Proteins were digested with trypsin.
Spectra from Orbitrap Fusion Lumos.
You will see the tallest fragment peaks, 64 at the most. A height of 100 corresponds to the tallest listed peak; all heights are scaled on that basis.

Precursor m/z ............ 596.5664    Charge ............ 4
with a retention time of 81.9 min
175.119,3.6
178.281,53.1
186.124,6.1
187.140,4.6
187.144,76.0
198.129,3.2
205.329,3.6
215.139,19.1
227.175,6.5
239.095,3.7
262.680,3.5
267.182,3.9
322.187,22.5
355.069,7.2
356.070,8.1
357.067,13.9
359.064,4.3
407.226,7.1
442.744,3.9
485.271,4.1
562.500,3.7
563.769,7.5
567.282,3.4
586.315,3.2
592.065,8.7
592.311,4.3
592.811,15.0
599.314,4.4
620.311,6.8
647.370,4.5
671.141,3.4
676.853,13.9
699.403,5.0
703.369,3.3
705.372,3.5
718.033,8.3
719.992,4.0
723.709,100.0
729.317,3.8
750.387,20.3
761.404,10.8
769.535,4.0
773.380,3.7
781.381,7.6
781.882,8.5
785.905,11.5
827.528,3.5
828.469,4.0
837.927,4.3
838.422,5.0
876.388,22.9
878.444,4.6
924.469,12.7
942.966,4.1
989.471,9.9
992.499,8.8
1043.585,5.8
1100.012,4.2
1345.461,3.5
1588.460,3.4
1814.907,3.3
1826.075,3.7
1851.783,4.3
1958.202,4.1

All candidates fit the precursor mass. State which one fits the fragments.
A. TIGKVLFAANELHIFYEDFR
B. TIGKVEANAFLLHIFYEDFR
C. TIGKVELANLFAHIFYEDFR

TIGKVEANAFLLHIFYEDFR, listed as B.

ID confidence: high
Peak assignments:
| m/z | ion |
|---|---|
| 175.119 | y(1) |
| 322.187 | y(2) |
| 729.317 | y(5) |
| 876.388 | y(6) |
| 989.471 | y(7) |
| 563.769 | y(8)^2 |
| 620.311 | y(9)^2 |
| 676.853 | y(10)^2 |
| 750.387 | y(11)^2 |
| 785.905 | y(12)^2 |
| 878.444 | y(14)^2 |
| 942.966 | y(15)^2 |
| 992.499 | y(16)^2 |
| 723.709 | y(18)^3 |
| 761.404 | y(19)^3 |
| 215.139 | b(2) |
| 699.403 | b(7) |
| 407.226 | b(8)^2 |
| 442.744 | b(9)^2 |
| 187.144 | a(2) |
| 592.065 | precursor-18^4 |
| 592.311 | precursor-17^4 |
| 186.124 | int. GK |
| 227.175 | int. LL |